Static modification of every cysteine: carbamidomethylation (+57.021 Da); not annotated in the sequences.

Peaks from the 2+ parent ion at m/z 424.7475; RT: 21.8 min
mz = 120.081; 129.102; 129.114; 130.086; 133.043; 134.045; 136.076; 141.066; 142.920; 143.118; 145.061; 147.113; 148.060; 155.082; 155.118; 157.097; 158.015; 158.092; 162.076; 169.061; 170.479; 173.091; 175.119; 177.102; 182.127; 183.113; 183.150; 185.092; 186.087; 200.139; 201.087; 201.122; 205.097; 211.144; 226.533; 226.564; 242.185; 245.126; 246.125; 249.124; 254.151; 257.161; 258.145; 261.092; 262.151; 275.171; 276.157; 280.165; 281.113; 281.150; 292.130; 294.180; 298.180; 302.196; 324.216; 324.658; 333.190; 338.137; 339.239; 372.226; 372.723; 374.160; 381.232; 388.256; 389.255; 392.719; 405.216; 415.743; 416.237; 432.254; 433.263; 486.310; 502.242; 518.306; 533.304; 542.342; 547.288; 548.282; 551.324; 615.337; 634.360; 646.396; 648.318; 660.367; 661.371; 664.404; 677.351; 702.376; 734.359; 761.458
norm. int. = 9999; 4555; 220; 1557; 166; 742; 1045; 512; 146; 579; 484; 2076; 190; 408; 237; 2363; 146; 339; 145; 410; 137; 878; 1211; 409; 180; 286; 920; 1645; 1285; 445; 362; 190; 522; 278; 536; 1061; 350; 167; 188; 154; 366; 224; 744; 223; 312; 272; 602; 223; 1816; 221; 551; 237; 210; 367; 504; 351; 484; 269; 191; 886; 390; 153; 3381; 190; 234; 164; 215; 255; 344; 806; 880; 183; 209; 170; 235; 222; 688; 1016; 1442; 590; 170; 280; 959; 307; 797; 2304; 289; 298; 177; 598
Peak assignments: y1 +K 147.113, y2 +E 276.157, y4 +KF 551.324, y5 +L 664.404, y6 +P 761.458, y6++ 381.232, b2 +SP 185.092, b3 +L 298.180, b6 +KFE 702.376, y1-H2O 129.102, y1-NH3 130.086, y2-H2O 258.145, y3-H2O 405.216, y4-H2O 533.304, y5-H2O 646.396, y6-H2O++ 372.226, y6-NH3++ 372.723, b3-H2O 280.165, a2 157.097, precursor-H2O++ 415.743, precursor-NH3++ 416.237, PL-CO internal 183.150, PL internal 211.144, LK internal 242.185, PLK internal 339.239, LKF internal 389.255, PLKF internal 486.310, immonium F 120.081
Potential peptides:
1) SPLKFEK (0.95)
Formula: C40H65N9O11
Monoisotopic mass: 847.4804 Da
Error: +0.1 ppm
Matched intensity: 57%
Measured neutral mass: 847.480 Da
Residues whose order the peaks leave open: K4-F5

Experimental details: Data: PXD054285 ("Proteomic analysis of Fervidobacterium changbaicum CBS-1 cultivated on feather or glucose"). Biological source: Fervidobacterium changbaicum. Sample conditions: strain: CBS-1; genome: CP026721. Protease: trypsin. Data acquired on Orbitrap Exploris 480.